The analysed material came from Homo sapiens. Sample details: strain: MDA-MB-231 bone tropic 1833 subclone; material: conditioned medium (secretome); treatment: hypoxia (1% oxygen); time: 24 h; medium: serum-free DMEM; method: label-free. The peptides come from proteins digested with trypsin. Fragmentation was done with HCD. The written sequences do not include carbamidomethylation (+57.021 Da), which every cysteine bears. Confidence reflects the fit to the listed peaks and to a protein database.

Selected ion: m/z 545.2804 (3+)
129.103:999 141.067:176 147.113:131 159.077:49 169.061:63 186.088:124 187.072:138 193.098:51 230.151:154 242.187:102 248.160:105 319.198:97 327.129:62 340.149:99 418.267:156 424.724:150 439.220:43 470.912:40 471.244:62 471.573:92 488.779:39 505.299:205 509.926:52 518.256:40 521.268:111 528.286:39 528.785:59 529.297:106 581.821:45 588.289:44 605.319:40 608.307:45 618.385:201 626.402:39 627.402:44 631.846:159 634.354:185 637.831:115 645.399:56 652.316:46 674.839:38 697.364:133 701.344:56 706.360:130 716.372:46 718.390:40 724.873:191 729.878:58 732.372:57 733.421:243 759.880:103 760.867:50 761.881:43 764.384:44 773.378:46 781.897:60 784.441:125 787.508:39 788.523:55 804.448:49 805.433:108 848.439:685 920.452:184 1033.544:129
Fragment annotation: y1-H2O = 129.103 | y1 = 147.113 | b2-NH3 = 169.061 | b2 = 186.088 | y2-H2O = 230.151 | y2 = 248.160 | y3 = 319.198 | y4 = 418.267 | y5-NH3 = 529.297 | y11++ = 631.846 | y6 = 645.399 | b7-NH3 = 697.364 | y13-NH3++ = 716.372 | y13++ = 724.873 | y14-NH3++ = 773.378 | y14++ = 781.897 | y7 = 805.433 | y8 = 920.452 | y9 = 1033.544
Putative peptide: ANGETKIDCVQVATK (firm)
Mods: only the fixed ones
Species: Homo sapiens